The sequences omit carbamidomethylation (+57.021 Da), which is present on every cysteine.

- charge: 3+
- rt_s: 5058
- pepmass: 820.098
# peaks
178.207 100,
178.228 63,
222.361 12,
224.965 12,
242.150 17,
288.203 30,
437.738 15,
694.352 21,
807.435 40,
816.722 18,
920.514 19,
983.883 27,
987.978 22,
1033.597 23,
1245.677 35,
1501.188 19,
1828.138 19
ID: QLMK[+114.0429]QQDLNPDLILQYDIR
Conf.: 0.90
Runners-up: n/a
Formula: C107H176N30O34S
Monoisotopic mass: 2457.2686 Da
Matched intensity: 38%
Bonds covered: 7 of 18
Protein match: DNA polymerase alpha catalytic subunit (POLA1, P09884)
Residues: 927-945
Species: Homo sapiens
Annotation:
- b2, 242.15
- y2, 288.20
- y5, 694.35
- y6, 807.44
- y7, 920.51
- y8, 1033.60
- y10, 1245.68

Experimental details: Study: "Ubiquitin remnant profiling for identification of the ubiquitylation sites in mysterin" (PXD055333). Sample: Homo sapiens. The sample: strain: HEK293T; material: cells; genotype: mysterin RING finger mutant (H4014N) overexpression; extract: K-ε-GG ubiquitin remnant peptide enrichment. Proteolysis: trypsin. Instrument and fragmentation method: Orbitrap Fusion Lumos, HCD.